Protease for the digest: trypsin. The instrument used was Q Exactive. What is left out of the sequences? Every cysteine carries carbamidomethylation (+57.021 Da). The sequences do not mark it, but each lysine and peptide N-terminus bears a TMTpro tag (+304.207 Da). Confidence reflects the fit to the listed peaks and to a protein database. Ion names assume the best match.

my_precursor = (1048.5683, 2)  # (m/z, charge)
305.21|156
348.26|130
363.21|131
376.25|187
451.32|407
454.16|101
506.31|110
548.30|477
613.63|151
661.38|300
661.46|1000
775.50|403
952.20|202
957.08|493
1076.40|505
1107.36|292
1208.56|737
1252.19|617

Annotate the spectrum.
y1 +K: 451.32
y3 +PL: 661.46
y4 +N: 775.50
b1 +A: 376.25
b3 +GD: 548.30
b4 +I: 661.38
b9: 1208.56
a1: 348.26
whole tag: 305.21

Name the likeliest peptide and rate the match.
AGDISCNADINPLK (confidence 99%)